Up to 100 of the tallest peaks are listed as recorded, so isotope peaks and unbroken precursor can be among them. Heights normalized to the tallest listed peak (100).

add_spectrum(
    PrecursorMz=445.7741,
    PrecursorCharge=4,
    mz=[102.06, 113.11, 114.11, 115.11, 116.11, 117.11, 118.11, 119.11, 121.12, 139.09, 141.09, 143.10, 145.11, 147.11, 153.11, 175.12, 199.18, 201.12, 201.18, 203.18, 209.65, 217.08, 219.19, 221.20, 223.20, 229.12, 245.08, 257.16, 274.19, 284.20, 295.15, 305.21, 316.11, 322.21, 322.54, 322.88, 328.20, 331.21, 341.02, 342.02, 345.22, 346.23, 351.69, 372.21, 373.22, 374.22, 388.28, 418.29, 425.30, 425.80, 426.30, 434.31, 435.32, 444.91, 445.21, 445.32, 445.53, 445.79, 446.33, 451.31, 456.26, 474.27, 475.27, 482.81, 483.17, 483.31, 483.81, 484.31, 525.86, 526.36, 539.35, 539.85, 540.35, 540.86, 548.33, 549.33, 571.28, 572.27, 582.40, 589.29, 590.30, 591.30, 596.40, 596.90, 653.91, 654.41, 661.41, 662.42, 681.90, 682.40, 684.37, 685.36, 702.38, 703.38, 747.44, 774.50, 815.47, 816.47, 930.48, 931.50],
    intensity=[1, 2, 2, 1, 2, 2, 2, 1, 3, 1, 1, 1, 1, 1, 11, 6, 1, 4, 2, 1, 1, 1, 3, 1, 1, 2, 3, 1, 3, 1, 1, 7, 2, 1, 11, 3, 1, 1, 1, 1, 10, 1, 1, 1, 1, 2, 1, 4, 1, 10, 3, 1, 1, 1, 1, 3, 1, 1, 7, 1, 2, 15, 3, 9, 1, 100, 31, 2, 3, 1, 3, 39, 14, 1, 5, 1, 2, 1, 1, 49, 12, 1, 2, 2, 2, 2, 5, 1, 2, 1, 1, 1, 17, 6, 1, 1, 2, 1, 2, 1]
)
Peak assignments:
- 175.12: y1 +R
- 274.19: y2 +V
- 345.22: y3 +A
- 474.27: y4 +E
- 589.29: y5 +D
- 295.15: y5^2+
- 702.38: y6 +L
- 351.69: y6^2+
- 815.47: y7 +L
- 930.48: y8 +D
- 681.90: y9^2+ +K(itraq8)
- 418.29: b1 +(itraq8)-L
- 425.80: b2^2+ +K(itraq8)
- 483.31: b3^2+ +D
- 539.85: b4^2+ +L
- 596.40: b5^2+ +L
- 653.91: b6^2+ +D
- 257.16: y2-NH3
- 328.20: y3-NH3
- 456.26: y4-H2O
- 571.28: y5-H2O
- 572.27: y5-NH3
- 684.37: y6-H2O
- 201.12: internal DL-CO
- 217.08: internal DE-CO
- 229.12: internal DL
- 245.08: internal DE
- 316.11: internal DEA
- 548.33: internal K(itraq8)D
- 661.41: internal K(itraq8)DL
- 774.50: internal K(itraq8)DLL
- 102.06: imm E
- 113.11: reporter
- 114.11: reporter
- 115.11: reporter
- 116.11: reporter
- 117.11: reporter
- 118.11: reporter
- 119.11: reporter
- 121.12: reporter
- 346.23: y3 iso1
- 426.30: b2^2+ iso1
- 475.27: y4 iso1
- 483.81: b3^2+ iso1
- 484.31: b3^2+ iso2
- 540.35: b4^2+ iso1
- 540.86: b4^2+ iso2
- 549.33: internal K(itraq8)D iso1
- 590.30: y5 iso1
- 591.30: y5 iso2
- 596.90: b5^2+ iso1
- 654.41: b6^2+ iso1
- 662.42: internal K(itraq8)DL iso1
- 682.40: y9^2+ iso1
- 685.36: y6-H2O iso1
- 703.38: y6 iso1
- 816.47: y7 iso1
- 931.50: y8 iso1
Proposed sequence: (itraq8)-LK(itraq8)DLLDEAVR, 99%
Modifications: an iTRAQ 8-plex tag on the N-terminus and an iTRAQ 8-plex tag on K2 | Elemental formula: C65[13C]14H138N20[15N]2O23 | Monoisotopic mass: 1779.0716 Da | Share of listed intensity explained: 81% | Bond coverage: 9 of 9 | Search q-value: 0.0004 | Residues whose order the peaks leave open: none

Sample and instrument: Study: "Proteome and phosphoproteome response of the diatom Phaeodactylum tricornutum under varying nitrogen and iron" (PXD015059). The sample analysed here came from Phaeodactylum tricornutum. Sample details: material: cells. Proteins were digested with trypsin. The instrument was LTQ Orbitrap Velos.